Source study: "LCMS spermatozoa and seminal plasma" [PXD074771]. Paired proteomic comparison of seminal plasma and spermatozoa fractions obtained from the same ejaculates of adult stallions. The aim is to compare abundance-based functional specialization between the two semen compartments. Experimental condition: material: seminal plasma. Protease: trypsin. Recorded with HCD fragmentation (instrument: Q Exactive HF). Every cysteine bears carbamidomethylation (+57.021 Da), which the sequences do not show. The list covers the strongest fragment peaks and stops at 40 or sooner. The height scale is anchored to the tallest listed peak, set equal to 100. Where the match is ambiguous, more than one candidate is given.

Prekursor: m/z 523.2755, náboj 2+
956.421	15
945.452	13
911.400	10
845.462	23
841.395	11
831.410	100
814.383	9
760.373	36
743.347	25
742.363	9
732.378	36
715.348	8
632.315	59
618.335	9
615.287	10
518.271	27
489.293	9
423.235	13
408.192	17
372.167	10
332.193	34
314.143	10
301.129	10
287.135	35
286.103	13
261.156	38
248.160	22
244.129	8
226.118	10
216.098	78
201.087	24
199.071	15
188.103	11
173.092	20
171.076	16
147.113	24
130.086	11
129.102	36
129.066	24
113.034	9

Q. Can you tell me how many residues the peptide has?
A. Residues: 8.

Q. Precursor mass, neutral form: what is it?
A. Neutral mass: 1044.536 Da; formula: (m/z − 1.00728) × 2.

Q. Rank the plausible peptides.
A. AEINEWRK
Posterior probability: 99%

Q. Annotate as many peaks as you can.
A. 129.102 y(1)-H2O | 130.086 y(1)-NH3 | 147.113 y(1) | 173.092 a(2) | 201.087 b(2) | 423.235 y(6) 2+ | 489.293 y(3) | 618.335 y(4) | 715.348 y(5)-NH3 | 732.378 y(5) | 845.462 y(6)

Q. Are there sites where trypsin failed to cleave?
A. 1, on the C-terminal side of R7.

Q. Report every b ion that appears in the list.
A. b2.

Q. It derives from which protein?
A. 5'-nucleotidase (NT5E, A0A3Q2H8Y8), residues 492 to 499 (not unique: other genes encoding it, 1).

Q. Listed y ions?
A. y1, y3, y4, y5 and y6.